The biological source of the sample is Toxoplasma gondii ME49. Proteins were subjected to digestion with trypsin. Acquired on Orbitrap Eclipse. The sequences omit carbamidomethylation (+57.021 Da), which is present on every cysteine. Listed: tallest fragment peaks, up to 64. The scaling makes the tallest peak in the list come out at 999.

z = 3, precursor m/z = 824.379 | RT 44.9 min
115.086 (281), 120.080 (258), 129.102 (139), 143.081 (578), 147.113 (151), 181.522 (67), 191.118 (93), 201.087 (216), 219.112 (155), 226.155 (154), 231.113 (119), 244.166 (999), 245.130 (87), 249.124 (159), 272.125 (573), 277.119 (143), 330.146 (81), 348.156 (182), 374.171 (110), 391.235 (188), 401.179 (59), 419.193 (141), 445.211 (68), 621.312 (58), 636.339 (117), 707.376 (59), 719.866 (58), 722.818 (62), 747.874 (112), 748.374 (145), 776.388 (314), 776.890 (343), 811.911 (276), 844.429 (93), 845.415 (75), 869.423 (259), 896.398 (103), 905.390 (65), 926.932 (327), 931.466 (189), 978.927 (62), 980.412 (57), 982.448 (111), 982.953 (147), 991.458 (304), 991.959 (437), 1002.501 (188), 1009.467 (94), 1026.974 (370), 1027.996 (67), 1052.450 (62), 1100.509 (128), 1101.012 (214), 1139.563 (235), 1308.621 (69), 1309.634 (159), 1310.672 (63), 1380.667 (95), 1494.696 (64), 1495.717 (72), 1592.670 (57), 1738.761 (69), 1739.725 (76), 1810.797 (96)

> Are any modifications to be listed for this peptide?
No.

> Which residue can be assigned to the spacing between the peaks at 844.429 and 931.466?
The observed gap, 87.037, agrees with the residue mass of serine (S), 87.032.

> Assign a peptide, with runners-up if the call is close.
AAEFAEDDAGGGAGLHASHASSAFPK - confident, 99%

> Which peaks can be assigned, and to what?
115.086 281 a2
120.080 258 immonium F
129.102 139 y1-H2O
143.081 578 b2
147.113 151 y1
181.522 67 none
191.118 93 FA-CO internal
201.087 216 AE internal
219.112 155 FA internal
226.155 154 y2-H2O
231.113 119 none
244.166 999 y2
245.130 87 FP internal
249.124 159 EF-CO internal
272.125 573 b3
277.119 143 EF internal
330.146 81 AEF-H2O internal
348.156 182 AEF internal
374.171 110 none
391.235 188 y3
401.179 59 b4-H2O
419.193 141 b4
445.211 68 none
621.312 58 none
636.339 117 y6
707.376 59 y7
719.866 58 none
722.818 62 none
747.874 112 y16 2+
748.374 145 y16 2+ isotope
776.388 314 y17 2+
776.890 343 y17 2+ isotope
811.911 276 y18 2+
844.429 93 y8
845.415 75 none
869.423 259 y19 2+
896.398 103 none
905.390 65 none
926.932 327 y20 2+
931.466 189 y9
978.927 62 none
980.412 57 none
982.448 111 y21-H2O 2+
982.953 147 y21-NH3 2+
991.458 304 y21 2+
991.959 437 y21 2+ isotope
1002.501 188 y10
1009.467 94 none
1026.974 370 y22 2+
1027.996 67 none
1052.450 62 none
1100.509 128 y23 2+
1101.012 214 y23 2+ isotope
1139.563 235 y11
1308.621 69 none
1309.634 159 none
1310.672 63 none
1380.667 95 none
1494.696 64 none
1495.717 72 none
1592.670 57 none
1738.761 69 none
1739.725 76 none
1810.797 96 none